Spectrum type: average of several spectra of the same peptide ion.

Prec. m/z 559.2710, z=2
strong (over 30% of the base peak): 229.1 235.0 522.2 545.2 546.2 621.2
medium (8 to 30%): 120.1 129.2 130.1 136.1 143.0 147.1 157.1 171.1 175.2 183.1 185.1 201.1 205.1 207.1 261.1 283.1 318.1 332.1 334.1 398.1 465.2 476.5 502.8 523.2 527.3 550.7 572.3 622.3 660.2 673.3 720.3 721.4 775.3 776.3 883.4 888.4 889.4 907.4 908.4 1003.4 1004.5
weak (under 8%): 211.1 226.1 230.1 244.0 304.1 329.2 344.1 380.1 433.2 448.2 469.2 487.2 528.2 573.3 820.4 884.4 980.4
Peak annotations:
621.2 → y6
522.2 → y5
235.0 → b2
136.1 → immonium Y
398.1 → b3
720.3 → y7
318.1 → y3
883.4 → y8
207.1 → a2
261.1 → y2
622.3 → y6 iso1
147.1 → y1
465.2 → y4
120.1 → immonium F
523.2 → y5 iso1
721.4 → y7 iso1
448.2 → y4-NH3
380.1 → b3-H2O
884.4 → y8 iso1
469.2 → a4
244.0 → y2-NH3
Best candidate: M[Oxidation]SYVVGFGNK (confidence 99%)
Calculated mass: 1116.5274 Da; Share of listed intensity explained: 36%; Bonds covered: 8 of 9

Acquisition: Sample species: Zea mays. Fragmentation type: HCD. Fragments were measured at unit resolution, so match them within 0.5 m/z.